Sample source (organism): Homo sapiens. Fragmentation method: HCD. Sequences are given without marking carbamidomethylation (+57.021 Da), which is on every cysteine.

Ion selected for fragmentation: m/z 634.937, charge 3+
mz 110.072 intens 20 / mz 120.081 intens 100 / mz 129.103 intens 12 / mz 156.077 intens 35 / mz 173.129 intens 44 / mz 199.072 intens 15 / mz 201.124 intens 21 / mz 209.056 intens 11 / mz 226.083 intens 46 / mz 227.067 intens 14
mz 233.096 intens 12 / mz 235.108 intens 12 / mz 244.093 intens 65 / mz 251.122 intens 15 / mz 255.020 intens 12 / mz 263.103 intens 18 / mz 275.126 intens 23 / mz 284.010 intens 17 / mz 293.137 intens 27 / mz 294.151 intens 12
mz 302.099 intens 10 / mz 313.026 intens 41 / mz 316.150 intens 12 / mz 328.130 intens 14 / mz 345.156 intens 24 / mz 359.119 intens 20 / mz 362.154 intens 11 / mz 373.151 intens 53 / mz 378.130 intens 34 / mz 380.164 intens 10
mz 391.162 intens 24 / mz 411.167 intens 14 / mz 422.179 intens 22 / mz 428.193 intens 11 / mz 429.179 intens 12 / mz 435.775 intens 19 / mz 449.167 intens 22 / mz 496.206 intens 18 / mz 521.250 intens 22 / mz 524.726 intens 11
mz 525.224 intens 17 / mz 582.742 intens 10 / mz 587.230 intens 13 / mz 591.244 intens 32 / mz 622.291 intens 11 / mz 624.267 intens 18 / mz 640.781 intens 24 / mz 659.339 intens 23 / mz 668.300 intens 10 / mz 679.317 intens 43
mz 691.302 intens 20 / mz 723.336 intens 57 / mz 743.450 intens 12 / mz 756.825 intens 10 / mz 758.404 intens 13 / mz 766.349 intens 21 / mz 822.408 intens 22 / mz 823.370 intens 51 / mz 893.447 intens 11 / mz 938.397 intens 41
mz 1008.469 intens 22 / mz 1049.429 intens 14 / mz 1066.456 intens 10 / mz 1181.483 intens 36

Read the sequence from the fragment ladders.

The precursor sits at m/z 634.937 with charge 3+, so the neutral mass is 1901.789 Da.

From the C-terminus, the y series, with water plus one proton (19.018) as its origin:
y1 156.077: +137.059 = H
y2 293.137: +137.060 = H
y3 422.179: +129.042 = E
y4 521.250: +99.071 = V
y5 622.291: +101.041 = T
y6 679.317: +57.026 = G
y7 766.349: +87.032 = S
y8 823.370: +57.021 = G
y9 938.397: +115.027 = D
y10 1066.456: +128.059 = Q
y11 1181.483: +115.027 = D
Delta (MH+ - last y): 721.31 = residues not identified by this step

The b ladder begins at 1.007 (a proton) and is read from the N-terminus:
b2 244.093: +243.086 = a gap, perhaps D + Q, or E + N, or G + W
b3 391.162: +147.069 = F

Across the two ladders, b 391.162 to the complement of y 1181.483: 331.16 = residues not identified by this step

From these steps alone: <gap 243.086>F<gap 331.16>DQDGSGTVEHH.

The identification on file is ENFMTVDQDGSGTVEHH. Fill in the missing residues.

Gap 243.086 -> EN (243.086)
Gap 331.16 -> MTV (331.157)
Calculated mass 1901.785 Da; observed 1901.789 Da.

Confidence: 99%
Peak identities: 156.077 [y1] | 293.137 [y2] | 422.179 [y3] | 521.250 [y4] | 622.291 [y5] | 679.317 [y6] | 766.349 [y7] | 823.370 [y8] | 938.397 [y9] | 1066.456 [y10] | 1181.483 [y11] | 591.244 [y11 2+] | 640.781 [y12 2+] | 691.302 [y13 2+] | 756.825 [y14 2+] | 244.093 [b2] | 391.162 [b3] | 275.126 [y2-H2O] | 1049.429 [y10-NH3] | 524.726 [y10-H2O 2+] | 525.224 [y10-NH3 2+] | 226.083 [b2-H2O] | 227.067 [b2-NH3] | 373.151 [b3-H2O] | 173.129 [TV-CO internal] | 201.124 [TV internal] | 233.096 [MT internal] | 316.150 [TVD internal] | 359.119 [DQD internal] | 362.154 [FMT-H2O internal] | 380.164 [FMT internal] | 110.072 [imm. H] | 120.081 [imm. F]